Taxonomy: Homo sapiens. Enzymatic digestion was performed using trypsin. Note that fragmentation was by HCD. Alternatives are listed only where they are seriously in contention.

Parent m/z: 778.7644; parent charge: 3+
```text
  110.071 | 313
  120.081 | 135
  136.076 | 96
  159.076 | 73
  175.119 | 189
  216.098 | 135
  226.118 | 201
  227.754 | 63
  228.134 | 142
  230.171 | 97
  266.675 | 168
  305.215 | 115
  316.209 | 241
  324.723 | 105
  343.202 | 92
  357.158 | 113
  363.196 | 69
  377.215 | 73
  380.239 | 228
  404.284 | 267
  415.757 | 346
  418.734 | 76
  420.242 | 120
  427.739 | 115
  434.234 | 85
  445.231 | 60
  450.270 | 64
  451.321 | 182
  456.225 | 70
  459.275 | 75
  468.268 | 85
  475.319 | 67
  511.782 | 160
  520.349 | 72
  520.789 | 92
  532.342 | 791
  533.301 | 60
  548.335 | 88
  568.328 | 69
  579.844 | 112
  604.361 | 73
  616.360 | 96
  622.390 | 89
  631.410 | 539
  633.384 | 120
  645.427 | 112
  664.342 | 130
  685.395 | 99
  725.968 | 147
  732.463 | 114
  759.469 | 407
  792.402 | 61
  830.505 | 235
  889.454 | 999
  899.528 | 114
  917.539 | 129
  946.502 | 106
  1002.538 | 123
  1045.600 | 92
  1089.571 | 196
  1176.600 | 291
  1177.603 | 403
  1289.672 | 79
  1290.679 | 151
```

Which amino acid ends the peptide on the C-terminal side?
Arginine (R)

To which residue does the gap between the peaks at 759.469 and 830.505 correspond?
Measured gap 71.036 versus residue mass 71.037: a match to alanine (A).

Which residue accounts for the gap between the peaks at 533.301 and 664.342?
The difference is 131.041, which corresponds to methionine (M), residue mass 131.040.

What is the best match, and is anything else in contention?
[TMTpro]-VQVQASQLSSLPQMVASTR (0.99)

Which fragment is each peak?
159.076: int AS
175.119: y1+
216.098: int SQ
226.118: int PQ
228.134: int QV
305.215: intact tag
357.158: int PQM
363.196: y3+
404.284: b1+
434.234: y4+
445.231: y8++
456.225: int PQMV
532.342: b2+
533.301: y5+
631.410: b3+
664.342: y6+
759.469: b4+
792.402: y7+
830.505: b5+
889.454: y8+
899.528: b6-H2O+
917.539: b6+
1002.538: y9+
1045.600: b7+
1089.571: y10+
1176.600: y11+
1177.603: y11+ M+1
1289.672: y12+

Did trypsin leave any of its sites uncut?
Zero.

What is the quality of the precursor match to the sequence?
+0.7 ppm, based on a calculated m/z of 778.7639.

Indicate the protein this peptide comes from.
E1A-binding protein p400 (EP400, Q96L91), residues 667 to 685.

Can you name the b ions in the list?
b1, b2, b3, b4, b5, b6 and b7.